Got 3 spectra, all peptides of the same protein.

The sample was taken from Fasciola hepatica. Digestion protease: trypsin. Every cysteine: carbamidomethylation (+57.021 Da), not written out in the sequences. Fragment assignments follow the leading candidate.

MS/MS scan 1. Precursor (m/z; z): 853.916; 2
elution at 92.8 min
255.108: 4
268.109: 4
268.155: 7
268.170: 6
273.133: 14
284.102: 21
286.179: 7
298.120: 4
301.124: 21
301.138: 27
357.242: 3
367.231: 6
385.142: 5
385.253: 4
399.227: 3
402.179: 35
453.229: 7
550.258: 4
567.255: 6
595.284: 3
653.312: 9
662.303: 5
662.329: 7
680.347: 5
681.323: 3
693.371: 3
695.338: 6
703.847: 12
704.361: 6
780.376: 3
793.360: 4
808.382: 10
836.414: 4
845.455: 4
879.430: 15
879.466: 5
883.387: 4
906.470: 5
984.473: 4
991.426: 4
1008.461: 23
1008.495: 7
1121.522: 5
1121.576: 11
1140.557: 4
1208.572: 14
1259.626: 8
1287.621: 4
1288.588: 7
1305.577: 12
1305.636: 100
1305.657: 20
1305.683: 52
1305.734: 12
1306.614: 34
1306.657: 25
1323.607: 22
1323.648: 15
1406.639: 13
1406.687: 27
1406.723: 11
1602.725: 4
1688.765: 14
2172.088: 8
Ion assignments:
y4	567.255
y5	680.347
y6	808.382
y7	879.430
y8	1008.461
y9	1121.576
y10	1208.572
y11	1305.636
y11++	653.312
y12	1406.687
y12++	703.847
b2	301.124
b3	402.179
b10	1140.557
y5-H2O	662.329
y11-H2O	1287.621
y12-NH3++	695.338
b2-NH3	284.102
b6-H2O	681.323
a2	273.133
Candidate: NWTPSLEAQLNYDR, probability 90%

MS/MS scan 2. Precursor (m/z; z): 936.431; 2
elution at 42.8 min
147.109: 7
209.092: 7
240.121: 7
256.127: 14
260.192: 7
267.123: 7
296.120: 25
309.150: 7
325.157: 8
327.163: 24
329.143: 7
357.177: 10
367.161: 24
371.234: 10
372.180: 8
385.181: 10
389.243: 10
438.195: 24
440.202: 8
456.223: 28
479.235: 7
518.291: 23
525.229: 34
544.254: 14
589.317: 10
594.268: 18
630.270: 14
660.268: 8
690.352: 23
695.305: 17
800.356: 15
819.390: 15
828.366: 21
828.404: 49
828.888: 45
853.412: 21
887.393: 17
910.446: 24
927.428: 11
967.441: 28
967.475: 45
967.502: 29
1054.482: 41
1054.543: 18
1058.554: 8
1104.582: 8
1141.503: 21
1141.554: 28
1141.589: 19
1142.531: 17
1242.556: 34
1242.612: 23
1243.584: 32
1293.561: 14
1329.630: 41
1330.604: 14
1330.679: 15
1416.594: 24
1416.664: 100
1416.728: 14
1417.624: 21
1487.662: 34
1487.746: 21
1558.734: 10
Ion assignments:
y3	389.243
y4	518.291
y5	589.317
y8	910.446
y9	967.475
y11	1141.554
y12	1242.612
y13	1329.630
y14	1416.664
y15	1487.662
y16	1558.734
y17++	828.404
b4	385.181
b7	630.270
y3-H2O	371.234
y17-H2O++	819.390
b3-H2O	296.120
b4-H2O	367.161
b5-H2O	438.195
b6-H2O	525.229
b9-H2O	800.356
b10-H2O	887.393
a4	357.177
parent-H2O++	927.428
int. EEL	372.180
Candidate: ESPAASSTSSGGYTAEELK, probability 99%

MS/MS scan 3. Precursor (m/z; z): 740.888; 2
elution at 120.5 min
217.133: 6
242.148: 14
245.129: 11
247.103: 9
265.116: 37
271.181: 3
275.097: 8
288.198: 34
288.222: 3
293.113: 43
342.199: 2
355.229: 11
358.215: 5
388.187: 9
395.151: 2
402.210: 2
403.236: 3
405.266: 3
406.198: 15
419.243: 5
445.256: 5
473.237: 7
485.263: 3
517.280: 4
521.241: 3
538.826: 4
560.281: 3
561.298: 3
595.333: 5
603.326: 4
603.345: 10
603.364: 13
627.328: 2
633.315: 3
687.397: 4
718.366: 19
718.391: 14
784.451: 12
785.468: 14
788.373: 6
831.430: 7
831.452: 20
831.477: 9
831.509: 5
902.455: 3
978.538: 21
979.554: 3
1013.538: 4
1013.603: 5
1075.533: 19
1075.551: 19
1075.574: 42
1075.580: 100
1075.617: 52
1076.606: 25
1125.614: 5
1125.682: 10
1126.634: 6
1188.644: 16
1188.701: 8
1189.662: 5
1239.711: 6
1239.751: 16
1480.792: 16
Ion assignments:
y2	288.198
y3	403.236
y5	603.345
y6	718.366
y7	831.452
y8	978.538
y9	1075.580
y10	1188.644
b2	293.113
b3	406.198
y2-NH3	271.181
b3-H2O	388.187
a2	265.116
int. PF-CO	217.133
int. PF	245.129
int. LPF	358.215
int. PFLD	473.237
Candidate: EYLPFLDSIDLR, probability 99%

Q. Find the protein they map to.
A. Cytosolic ca2+-dependent cysteine protease calpain (D915_005184, A0A4E0R767).

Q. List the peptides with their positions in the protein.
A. ESPAASSTSSGGYTAEELK (162-180), EYLPFLDSIDLR (192-203), NWTPSLEAQLNYDR (467-480).

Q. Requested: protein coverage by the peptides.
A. 6% of the sequence (45 out of 786 residues).